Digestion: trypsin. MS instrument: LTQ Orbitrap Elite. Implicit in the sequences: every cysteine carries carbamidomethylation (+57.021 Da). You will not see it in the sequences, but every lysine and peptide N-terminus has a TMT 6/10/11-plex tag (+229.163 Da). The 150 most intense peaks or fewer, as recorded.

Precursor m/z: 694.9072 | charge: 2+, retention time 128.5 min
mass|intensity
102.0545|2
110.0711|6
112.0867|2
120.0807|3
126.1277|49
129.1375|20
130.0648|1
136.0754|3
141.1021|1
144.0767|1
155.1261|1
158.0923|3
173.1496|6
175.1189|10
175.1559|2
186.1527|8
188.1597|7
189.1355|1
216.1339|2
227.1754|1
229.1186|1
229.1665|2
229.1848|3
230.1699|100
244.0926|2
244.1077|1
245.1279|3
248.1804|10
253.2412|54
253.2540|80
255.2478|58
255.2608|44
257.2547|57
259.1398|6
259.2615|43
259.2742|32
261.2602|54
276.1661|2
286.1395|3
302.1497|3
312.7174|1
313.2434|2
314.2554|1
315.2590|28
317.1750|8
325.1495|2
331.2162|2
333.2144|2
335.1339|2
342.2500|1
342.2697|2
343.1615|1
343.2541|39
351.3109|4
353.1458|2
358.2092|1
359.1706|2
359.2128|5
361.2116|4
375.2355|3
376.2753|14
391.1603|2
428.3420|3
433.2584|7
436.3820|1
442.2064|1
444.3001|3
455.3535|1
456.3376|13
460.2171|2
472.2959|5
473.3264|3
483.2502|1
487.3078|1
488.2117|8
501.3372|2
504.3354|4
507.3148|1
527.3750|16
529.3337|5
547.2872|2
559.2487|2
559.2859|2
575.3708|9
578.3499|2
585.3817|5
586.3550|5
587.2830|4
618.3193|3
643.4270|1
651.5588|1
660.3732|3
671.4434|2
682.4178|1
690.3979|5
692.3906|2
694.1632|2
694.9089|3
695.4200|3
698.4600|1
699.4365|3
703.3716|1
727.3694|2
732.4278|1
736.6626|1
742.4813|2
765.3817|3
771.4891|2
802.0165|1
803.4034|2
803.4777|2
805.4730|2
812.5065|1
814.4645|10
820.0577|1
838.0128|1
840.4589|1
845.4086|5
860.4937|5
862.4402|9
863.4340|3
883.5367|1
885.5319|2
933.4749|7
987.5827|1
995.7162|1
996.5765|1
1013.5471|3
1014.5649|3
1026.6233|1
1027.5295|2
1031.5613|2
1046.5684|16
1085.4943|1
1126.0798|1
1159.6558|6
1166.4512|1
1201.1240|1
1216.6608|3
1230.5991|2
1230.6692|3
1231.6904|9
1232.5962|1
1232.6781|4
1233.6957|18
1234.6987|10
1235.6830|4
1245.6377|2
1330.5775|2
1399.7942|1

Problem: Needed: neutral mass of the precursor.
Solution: It is 1387.800 Da, since (m/z − 1.00728) × 2 gives that value.

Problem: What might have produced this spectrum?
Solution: LIAPFGGEVTR
Probability correct: 0.99

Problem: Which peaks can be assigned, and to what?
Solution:
175.12,y1
276.17,y2
375.24,y3
618.32,y6
765.38,y7
862.44,y8
933.47,y9
1046.57,y10
343.25,b1
456.34,b2
527.38,b3
771.49,b5
885.53,b7
158.09,y1-NH3
259.14,y2-NH3
358.21,y3-NH3
845.41,y8-NH3
996.58,b8-H2O
315.26,a1
428.34,a2
694.91,prec++
102.05,imm. E
112.09,imm. R-NH3
120.08,imm. F
230.17,whole tag
126.13,tag reporter
129.14,tag reporter
Likely co-fragmented peptide: LWGLDAQK (2+, m/z 694.92): y1 376.28, y2 504.34, b2 529.33, y3 575.37, b3 586.36, y4 690.40, b4 699.44, y5 803.48, b5 814.46